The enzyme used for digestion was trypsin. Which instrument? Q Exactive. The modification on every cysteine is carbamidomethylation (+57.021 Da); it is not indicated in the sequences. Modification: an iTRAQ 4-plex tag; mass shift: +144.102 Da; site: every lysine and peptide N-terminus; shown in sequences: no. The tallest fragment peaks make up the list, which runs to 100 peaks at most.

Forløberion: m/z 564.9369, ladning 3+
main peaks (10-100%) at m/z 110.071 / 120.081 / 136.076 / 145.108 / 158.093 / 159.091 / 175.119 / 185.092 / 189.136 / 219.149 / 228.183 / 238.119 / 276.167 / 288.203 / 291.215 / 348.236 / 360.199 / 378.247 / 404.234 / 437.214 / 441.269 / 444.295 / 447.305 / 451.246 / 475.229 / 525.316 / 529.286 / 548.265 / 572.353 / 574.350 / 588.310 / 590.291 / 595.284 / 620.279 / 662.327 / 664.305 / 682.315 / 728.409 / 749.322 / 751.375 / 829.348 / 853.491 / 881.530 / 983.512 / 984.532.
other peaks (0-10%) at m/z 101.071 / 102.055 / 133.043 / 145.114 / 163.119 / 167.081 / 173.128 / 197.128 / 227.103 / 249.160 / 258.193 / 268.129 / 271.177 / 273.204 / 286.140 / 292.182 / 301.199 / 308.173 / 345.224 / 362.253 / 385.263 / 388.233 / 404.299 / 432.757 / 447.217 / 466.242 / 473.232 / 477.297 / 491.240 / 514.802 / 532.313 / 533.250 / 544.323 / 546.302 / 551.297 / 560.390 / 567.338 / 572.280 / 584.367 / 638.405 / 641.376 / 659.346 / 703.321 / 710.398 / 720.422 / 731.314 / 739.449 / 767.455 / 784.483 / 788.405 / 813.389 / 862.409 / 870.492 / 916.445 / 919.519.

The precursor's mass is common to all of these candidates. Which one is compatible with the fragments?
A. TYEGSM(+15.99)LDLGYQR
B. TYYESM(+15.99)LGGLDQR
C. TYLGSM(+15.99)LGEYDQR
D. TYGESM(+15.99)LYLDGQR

D.

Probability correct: 0.99
Fragment annotation: 175.119 (y1) | 360.199 (y3) | 475.229 (y4) | 238.119 (y4(2+)) | 588.310 (y5) | 751.375 (y6) | 466.242 (b3) | 595.284 (b4) | 682.315 (b5) | 829.348 (b6) | 158.093 (y1-17) | 664.305 (b5-18) | 101.071 (imm(Q)) | 102.055 (imm(E)) | 136.076 (imm(Y)) | 145.108 (tag ion)